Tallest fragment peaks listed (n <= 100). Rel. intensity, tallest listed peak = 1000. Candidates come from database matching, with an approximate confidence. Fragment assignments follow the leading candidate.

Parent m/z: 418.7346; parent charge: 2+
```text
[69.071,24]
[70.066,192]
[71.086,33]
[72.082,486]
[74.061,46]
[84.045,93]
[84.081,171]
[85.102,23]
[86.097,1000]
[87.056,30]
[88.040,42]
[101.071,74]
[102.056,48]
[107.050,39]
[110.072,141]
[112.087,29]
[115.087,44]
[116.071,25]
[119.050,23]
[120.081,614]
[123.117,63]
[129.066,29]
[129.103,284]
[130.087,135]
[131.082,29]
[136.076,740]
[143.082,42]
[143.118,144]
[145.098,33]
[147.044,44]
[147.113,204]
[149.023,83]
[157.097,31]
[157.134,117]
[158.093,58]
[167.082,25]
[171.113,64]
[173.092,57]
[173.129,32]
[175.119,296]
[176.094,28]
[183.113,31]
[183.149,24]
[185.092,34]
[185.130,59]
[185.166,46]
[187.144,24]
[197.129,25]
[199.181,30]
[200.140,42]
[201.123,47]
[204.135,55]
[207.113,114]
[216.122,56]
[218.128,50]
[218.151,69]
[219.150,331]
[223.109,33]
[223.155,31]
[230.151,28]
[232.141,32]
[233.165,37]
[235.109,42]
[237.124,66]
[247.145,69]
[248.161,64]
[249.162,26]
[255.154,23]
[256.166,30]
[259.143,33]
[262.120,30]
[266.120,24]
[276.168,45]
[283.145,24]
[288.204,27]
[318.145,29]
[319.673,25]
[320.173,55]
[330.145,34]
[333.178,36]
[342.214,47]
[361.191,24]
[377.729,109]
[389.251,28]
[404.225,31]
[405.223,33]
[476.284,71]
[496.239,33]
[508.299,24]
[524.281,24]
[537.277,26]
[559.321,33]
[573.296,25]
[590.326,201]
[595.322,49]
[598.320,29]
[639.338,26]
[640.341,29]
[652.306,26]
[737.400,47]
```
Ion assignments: L/I immonium (86.097), F immonium (120.081), V immonium (72.082), a2 (219.150), y1 (175.119), y5 (590.326), y4 (476.284), b2 (247.145), y1-17 (158.093), y6 (737.400), T immonium (74.061), y2 (276.168), y2-17 (259.143), N immonium (87.056), R-17 immonium (112.087), y3 (389.251), y5-17 (573.296), b3 (361.191)
Suggested sequence: VFNSLTR
Estimated confidence: confident
Mods: none | Chemical formula: C37H61N11O11 | Error: -0.7 ppm | Intensity explained: 40% | Backbone bonds with an ion: 6 of 6 | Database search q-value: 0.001 | From protein: cysteine--tRNA ligase (CYSRS, D7FZ67) | Observed mass: 835.455 Da | Order not shown by the fragments: none

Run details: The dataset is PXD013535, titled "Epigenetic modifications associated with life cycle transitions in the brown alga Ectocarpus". Species: Ectocarpus siliculosus. Sample conditions: strain: Ec32; material: histones from isolated nuclei; extract: acid-extracted histones, SDS-PAGE gel band, protease digest. Proteins were subjected to digestion with trypsin. Instrument: Q Exactive HF-X (fragmentation by HCD).